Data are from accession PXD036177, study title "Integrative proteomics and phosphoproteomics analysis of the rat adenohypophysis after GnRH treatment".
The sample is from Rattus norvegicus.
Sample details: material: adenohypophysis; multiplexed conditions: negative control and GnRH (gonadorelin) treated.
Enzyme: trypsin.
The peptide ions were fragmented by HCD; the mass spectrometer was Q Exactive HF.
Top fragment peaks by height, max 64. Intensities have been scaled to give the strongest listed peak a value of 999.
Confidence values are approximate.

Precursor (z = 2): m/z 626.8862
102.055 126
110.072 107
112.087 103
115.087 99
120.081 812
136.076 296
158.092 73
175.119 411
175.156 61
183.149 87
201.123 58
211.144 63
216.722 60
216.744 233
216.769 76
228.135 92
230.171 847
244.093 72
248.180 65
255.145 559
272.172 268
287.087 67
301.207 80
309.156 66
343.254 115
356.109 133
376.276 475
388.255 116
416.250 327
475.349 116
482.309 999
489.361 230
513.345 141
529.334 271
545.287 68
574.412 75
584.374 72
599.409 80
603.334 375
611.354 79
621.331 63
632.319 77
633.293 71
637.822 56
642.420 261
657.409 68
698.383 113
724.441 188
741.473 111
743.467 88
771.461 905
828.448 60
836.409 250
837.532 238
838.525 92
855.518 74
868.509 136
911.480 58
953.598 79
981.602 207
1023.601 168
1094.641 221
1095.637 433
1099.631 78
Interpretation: [TMT6plex]-WLLEPIPR - 99%
Mods: a TMT 6/10/11-plex tag on the N-terminus; Molecular formula: C58[13C]4H98N13[15N]O13; Monoisotopic mass: 1251.7542 Da; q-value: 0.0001; Measured neutral mass: 1251.758 Da
Fragment matches: y1 175.12; y2 272.17; y4 482.31; y5 611.35; y6 724.44; y7 837.53; b1 416.25; b2 529.33; b3 642.42; b4 771.46; b5 868.51; b6 981.60; y1-NH3 158.09; y2-NH3 255.15; a1 388.26; a4 743.47; a6 953.60; PI-CO internal 183.15; PI internal 211.14; immonium E 102.06; immonium R-NH3 112.09; cleaved tag 230.17